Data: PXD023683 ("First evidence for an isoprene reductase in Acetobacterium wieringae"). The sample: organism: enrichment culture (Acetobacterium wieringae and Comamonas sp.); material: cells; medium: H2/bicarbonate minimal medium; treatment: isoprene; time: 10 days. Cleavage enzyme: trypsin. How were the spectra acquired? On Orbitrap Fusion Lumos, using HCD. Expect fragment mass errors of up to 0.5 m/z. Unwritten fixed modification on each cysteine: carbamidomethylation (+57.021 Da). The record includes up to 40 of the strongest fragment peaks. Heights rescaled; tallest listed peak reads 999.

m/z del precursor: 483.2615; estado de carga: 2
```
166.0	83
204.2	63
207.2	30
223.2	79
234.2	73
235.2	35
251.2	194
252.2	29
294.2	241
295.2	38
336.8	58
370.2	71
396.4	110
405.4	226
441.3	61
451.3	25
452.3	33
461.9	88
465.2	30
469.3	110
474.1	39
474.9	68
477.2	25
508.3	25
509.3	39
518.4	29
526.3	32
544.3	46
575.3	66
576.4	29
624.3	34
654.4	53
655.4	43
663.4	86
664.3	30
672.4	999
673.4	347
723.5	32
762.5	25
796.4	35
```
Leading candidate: [Carbamyl]-IHPGTNVGK
Confidence: 85%
Modifications: carbamylation on the N-terminus | Elemental formula: C41H68N14O13 | Explained intensity: 63% | Cleavages seen: 6 of 8 | Observed mass: 964.508 Da
Assignments:
- y2, 204.2
- b2, 294.2
- y7^2+, 336.8
- y8-H2O^2+, 396.4
- y8^2+, 405.4
- y5, 518.4
- y6, 575.3
- y6 isotope, 576.4
- y7-H2O, 654.4
- b6, 663.4
- b6 isotope, 664.3
- y7, 672.4
- y7 isotope, 673.4
- b7, 762.5